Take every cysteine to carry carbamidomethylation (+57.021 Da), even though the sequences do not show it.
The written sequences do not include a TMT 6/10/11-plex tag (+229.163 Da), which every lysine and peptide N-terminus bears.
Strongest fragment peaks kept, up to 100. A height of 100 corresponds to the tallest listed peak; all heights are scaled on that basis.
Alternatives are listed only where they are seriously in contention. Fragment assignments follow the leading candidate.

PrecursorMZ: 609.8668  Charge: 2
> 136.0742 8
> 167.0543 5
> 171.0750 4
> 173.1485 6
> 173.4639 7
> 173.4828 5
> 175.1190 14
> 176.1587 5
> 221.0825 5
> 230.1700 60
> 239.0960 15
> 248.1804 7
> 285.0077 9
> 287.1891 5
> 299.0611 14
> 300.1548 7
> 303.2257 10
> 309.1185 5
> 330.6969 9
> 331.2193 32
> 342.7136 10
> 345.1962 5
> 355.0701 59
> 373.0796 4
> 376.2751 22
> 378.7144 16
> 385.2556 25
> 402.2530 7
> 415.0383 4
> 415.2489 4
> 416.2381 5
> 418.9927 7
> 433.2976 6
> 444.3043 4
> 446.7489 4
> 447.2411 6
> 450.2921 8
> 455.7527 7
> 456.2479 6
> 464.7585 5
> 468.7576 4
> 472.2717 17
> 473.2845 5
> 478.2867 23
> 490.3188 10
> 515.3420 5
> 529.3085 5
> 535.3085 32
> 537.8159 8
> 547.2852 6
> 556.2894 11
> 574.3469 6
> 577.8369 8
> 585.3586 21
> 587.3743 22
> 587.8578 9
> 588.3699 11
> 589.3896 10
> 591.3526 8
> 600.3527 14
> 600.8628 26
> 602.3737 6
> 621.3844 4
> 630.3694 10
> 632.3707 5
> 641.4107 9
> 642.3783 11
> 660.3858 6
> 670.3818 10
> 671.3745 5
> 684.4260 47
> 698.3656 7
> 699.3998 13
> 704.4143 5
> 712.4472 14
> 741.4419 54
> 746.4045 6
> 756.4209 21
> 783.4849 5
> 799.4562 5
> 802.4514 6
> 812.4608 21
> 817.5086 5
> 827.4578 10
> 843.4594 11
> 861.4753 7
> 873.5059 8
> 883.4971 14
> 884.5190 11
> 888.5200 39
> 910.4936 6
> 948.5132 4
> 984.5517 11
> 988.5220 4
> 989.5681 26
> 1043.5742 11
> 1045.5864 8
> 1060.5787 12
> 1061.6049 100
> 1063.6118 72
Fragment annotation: [(376.2751, "y_1+ +K"), (433.2976, "y_2+ +G"), (490.3188, "y_3+ +G"), (587.3743, "y_4+ +P"), (684.4260, "y_5+ +P"), (342.7136, "y_5++"), (741.4419, "y_6+ +G"), (888.5200, "y_7+ +F"), (331.2193, "b_1+ +T"), (478.2867, "b_2+ +F"), (535.3085, "b_3+ +G"), (632.3707, "b_4+ +P"), (843.4594, "b_7+ +PGG"), (473.2845, "y_3-NH3+"), (303.2257, "a_1+"), (450.2921, "a_2+"), (600.8628, "prec-H2O++"), (230.1700, "intact tag")]
Leading candidate: TFGPPGGK
Conf.: 99%
Alternatives: n/a
Molecular formula: C51[13C]8H93N11[15N]2O14 | Theoretical neutral mass: 1217.7174 Da | Intensity explained: 32% | Backbone bonds with an ion: 7 of 7 | Observed mass: 1217.719 Da

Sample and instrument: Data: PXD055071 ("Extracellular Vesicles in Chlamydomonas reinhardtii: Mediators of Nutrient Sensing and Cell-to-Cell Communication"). Source organism: Chlamydomonas reinhardtii. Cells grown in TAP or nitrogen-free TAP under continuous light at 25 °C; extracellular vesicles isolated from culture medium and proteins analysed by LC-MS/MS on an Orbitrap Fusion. Sample conditions: material: extracellular vesicles from culture medium. Protease: trypsin. MS2 spectra: HCD, acquired on Orbitrap Fusion.